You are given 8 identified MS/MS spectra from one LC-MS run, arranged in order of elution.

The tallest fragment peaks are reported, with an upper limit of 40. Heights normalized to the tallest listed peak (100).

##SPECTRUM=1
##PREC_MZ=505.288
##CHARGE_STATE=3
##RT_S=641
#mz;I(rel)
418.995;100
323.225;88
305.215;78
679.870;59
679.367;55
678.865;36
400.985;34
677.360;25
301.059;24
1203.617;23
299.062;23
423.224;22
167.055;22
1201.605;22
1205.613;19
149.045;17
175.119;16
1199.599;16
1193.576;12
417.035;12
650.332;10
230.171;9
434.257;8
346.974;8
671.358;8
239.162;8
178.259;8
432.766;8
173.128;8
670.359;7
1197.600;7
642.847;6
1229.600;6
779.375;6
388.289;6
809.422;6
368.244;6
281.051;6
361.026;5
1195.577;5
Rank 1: (+304.21)-ESEEQK(+304.21)R - 90%
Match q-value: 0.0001
Source protein: Glutamate dehydrogenase 1, mitochondrial (Glud1, P26443)
Marked peaks:
| m/z | ion |
|---|---|
| 305.215 | intact tag |
| 175.119 | y1 |
| 650.332 | b3 |
| 434.257 | b1 |
| 432.766 | y4++ |
| 779.375 | b4 |
| 368.244 | y3++ |

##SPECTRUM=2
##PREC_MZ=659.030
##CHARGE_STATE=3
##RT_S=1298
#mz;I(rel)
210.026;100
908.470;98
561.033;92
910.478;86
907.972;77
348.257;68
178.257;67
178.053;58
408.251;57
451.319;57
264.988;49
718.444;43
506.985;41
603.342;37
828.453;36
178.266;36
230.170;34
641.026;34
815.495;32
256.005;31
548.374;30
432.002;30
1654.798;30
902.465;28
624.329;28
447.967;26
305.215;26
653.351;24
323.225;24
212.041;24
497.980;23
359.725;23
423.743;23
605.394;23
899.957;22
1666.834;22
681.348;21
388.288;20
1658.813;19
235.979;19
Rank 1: (+304.21)-QRQEIC(+57.02)QNYK(+304.21) - 90%
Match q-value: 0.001
Marked peaks:
| m/z | ion |
|---|---|
| 451.319 | y1 |
| 828.453 | b4-H2O |
| 624.329 | b7++ |
| 305.215 | intact tag |
| 653.351 | precursor-NH3+++ |
| 423.743 | b4++ |
| 681.348 | b8++ |

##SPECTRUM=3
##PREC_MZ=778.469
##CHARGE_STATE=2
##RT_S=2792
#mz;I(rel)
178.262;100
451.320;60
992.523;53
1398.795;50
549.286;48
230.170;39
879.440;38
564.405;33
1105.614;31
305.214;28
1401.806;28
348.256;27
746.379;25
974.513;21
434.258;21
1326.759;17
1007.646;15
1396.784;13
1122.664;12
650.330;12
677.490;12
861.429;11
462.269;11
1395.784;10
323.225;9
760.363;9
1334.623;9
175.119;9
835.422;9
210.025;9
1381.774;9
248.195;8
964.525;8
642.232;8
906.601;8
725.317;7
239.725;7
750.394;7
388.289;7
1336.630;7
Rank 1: (+304.21)-EDTQTLLK(+304.21) - 90%
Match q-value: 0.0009
Source protein: Eukaryotic translation elongation factor 1 epsilon-1 (Eef1e1, Q9D1M4)
Marked peaks:
| m/z | ion |
|---|---|
| 451.320 | y1 |
| 992.523 | b6 |
| 549.286 | b2 |
| 879.440 | b5 |
| 564.405 | y2 |
| 1105.614 | b7 |
| 305.214 | intact tag |
| 974.513 | b6-H2O |
| 434.258 | b1 |
| 1007.646 | y6 |
| 1122.664 | y7 |
| 650.330 | b3 |
| 677.490 | y3 |
| 861.429 | b5-H2O |
| 964.525 | a6 |
| 906.601 | y5 |

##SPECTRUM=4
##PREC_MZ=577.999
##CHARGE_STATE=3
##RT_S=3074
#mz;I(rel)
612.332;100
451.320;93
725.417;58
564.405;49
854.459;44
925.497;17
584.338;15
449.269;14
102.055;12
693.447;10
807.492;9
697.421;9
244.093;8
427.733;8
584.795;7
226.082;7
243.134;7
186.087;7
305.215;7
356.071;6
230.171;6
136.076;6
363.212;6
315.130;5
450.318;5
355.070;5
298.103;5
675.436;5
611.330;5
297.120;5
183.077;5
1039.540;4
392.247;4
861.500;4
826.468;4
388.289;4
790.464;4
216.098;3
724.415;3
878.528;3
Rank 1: (+304.21)-SGYIEANELK(+304.21) - 99%
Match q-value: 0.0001
Source protein: Calretinin (Calb2, Q08331)
Marked peaks:
| m/z | ion |
|---|---|
| 612.332 | b3 |
| 451.320 | y1 |
| 725.417 | b4 |
| 564.405 | y2 |
| 854.459 | b5 |
| 925.497 | b6 |
| 584.338 | a3 |
| 449.269 | b2 |
| 102.055 | immonium E |
| 693.447 | y3 |
| 807.492 | y4 |
| 697.421 | a4 |
| 244.093 | internal NE |
| 226.082 | internal NE-H2O |
| 243.134 | internal IE |
| 186.087 | internal AN |
| 305.215 | intact tag |
| 136.076 | immonium Y |
| 315.130 | internal EAN |
| 675.436 | y3-H2O |
| 297.120 | internal EAN-H2O |
| 1039.540 | b7 |
| 392.247 | b1 |
| 861.500 | y5-NH3 |
| 826.468 | a5 |
| 790.464 | y4-NH3 |
| 216.098 | internal NE-CO |
| 878.528 | y5 |

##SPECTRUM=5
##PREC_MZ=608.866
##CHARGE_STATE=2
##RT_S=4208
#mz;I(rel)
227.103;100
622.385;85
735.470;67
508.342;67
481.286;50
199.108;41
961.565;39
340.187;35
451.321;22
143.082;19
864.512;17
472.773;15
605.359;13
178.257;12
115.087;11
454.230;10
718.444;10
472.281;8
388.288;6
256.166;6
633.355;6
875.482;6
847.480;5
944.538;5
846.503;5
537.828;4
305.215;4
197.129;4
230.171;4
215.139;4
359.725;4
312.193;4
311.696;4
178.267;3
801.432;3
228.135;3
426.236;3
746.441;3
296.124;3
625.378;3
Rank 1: (+42.01)-SLPANQIK(+304.21) - 90%
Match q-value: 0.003
Source protein: Potassium channel tetramerisation domain containing 14 (Kctd14, A0A0U1RNG7)
Marked peaks:
| m/z | ion |
|---|---|
| 340.187 | b3 |
| 451.321 | y1 |
| 305.215 | intact tag |
| 215.139 | a2 |
| 312.193 | a3 |

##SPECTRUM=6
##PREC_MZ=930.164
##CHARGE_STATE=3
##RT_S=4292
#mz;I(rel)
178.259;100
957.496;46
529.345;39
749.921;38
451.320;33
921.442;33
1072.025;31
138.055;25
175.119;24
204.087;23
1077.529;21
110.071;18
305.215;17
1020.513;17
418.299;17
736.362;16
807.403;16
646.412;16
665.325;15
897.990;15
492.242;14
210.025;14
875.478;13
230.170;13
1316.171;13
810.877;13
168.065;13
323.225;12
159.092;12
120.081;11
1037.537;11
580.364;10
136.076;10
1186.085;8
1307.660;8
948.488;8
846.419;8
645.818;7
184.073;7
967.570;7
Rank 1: (+304.21)-LIDNDHYDSENIAAIRDGLLAR - 90%
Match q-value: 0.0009
Source protein: Spectrin alpha chain, erythrocytic 1 (Spta1, P08032)
Marked peaks:
| m/z | ion |
|---|---|
| 957.496 | y17++ |
| 529.345 | y5 |
| 749.921 | y14++ |
| 1072.025 | y19++ |
| 175.119 | y1 |
| 110.071 | immonium H |
| 305.215 | intact tag |
| 418.299 | b1 |
| 646.412 | b3 |
| 875.478 | b5 |
| 810.877 | b11++ |
| 136.076 | immonium Y |
| 1186.085 | y21++ |
| 948.488 | y17-H2O++ |
| 645.818 | b8++ |
| 967.570 | y9-NH3 |

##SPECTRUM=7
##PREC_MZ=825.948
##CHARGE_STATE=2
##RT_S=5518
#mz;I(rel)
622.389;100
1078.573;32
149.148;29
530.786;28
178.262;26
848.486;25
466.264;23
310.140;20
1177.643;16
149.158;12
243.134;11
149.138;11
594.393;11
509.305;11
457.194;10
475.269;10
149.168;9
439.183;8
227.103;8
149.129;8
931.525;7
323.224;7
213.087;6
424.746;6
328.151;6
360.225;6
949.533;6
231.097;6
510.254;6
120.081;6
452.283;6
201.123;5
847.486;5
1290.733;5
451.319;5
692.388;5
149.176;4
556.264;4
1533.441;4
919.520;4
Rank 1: (+304.21)-FGLPETEVLEVN - 99%
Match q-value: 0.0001
Source protein: Diacylglycerol O-acyltransferase 2 (Dgat2, Q9DCV3)
Marked peaks:
| m/z | ion |
|---|---|
| 622.389 | b3 |
| 1078.573 | b7 |
| 848.486 | b5 |
| 310.140 | internal PET-H2O |
| 1177.643 | b8 |
| 243.134 | internal LE |
| 594.393 | a3 |
| 509.305 | b2 |
| 457.194 | internal PETE |
| 227.103 | internal PE |
| 931.525 | b6-H2O |
| 213.087 | internal ET-H2O |
| 328.151 | internal PET |
| 949.533 | b6 |
| 231.097 | internal ET |
| 120.081 | immonium F |
| 452.283 | b1 |
| 1290.733 | b9 |
| 556.264 | internal PETEV |

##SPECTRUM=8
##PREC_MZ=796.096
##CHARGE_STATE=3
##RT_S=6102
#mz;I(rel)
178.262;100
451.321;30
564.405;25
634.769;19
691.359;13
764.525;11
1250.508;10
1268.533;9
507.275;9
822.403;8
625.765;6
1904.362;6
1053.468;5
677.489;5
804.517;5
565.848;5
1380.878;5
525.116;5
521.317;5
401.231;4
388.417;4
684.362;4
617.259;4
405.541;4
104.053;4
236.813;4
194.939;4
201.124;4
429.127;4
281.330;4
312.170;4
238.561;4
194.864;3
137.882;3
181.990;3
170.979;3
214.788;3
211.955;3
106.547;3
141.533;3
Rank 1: (+304.21)-DSPSMDDDTLLQSLLK(+304.21) - 99%
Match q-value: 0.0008
Source protein: Receptor-type tyrosine-protein phosphatase N2 (Ptprn2, P80560)
Marked peaks:
| m/z | ion |
|---|---|
| 451.321 | y1 |
| 564.405 | y2 |
| 691.359 | b4 |
| 764.525 | y4 |
| 1250.508 | b9-H2O |
| 1268.533 | b9 |
| 507.275 | b2 |
| 822.403 | b5 |
| 677.489 | y3 |
| 104.053 | immonium M |

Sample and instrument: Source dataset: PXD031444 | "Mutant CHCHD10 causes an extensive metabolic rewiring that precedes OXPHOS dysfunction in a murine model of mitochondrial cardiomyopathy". Organism(s): Mus musculus. The study asks how mutant CHCHD10 drives metabolic rewiring and the mitochondrial integrated stress response in the heart before bioenergetic failure. Heart tissue from CHCHD10 knock-in mutant mice and wild-type controls was profiled by proteomics. Protease: trypsin. For these measurements the instrument was Orbitrap Fusion Lumos and fragmentation was done by HCD.